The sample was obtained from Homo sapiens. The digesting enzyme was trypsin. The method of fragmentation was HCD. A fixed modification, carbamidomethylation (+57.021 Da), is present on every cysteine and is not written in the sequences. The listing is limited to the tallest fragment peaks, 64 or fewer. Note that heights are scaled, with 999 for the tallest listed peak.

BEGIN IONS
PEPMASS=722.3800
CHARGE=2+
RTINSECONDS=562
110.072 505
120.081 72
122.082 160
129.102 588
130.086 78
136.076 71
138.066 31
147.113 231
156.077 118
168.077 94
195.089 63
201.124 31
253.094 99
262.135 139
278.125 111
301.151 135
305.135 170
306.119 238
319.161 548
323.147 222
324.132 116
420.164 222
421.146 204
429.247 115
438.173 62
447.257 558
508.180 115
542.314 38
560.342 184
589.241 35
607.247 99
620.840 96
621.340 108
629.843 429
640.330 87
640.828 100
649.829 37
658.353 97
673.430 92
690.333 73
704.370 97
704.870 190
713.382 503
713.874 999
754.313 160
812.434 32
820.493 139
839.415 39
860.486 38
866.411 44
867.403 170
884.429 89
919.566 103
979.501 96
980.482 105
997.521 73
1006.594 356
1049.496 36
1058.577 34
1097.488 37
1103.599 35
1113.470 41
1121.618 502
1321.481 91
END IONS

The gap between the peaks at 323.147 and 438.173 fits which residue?
The peaks are 115.026 apart, matching asparagine (N) with deamidation with residue mass 115.027.

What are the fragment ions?
147.113 [y1], 319.161 [y3], 447.257 [y4], 560.342 [y5], 673.430 [y6], 820.493 [y7], 919.566 [y8], 1006.594 [y9], 1121.618 [y10], 629.843 [y11^2+], 658.353 [y12^2+], 323.147 [b3], 438.173 [b4], 884.429 [b8], 997.521 [b9], 129.102 [y1-18], 130.086 [y1-17], 301.151 [y3-18], 429.247 [y4-18], 1103.599 [y10-18], 620.840 [y11-18^2+], 168.077 [b2-18], 305.135 [b3-18], 306.119 [b3-17], 420.164 [b4-18], 421.146 [b4-17], 508.180 [b5-17], 607.247 [b6-17], 754.313 [b7-17], 866.411 [b8-18], 867.403 [b8-17], 979.501 [b9-18], 980.482 [b9-17], 640.330 [b12-18^2+], 713.382 [precursor-18^2+], 713.874 [precursor-17^2+], 195.089 [internal GH], 253.094 [internal HN[Deamidated]], 110.072 [imm H], 120.081 [imm F], 621.340 [y11-18^2+ M+1], 640.828 [b12-18^2+ M+1]

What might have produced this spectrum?
QGHN[Deamidated]SVFLIKGDK (prob. 99%)

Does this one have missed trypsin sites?
n = 1; after K10.

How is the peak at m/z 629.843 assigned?
What appears at m/z 629.843 is y11^2+, namely the last 11 residues (HNSVFLIKGDK), charge 2+.

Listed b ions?
b3, b4, b8 and b9.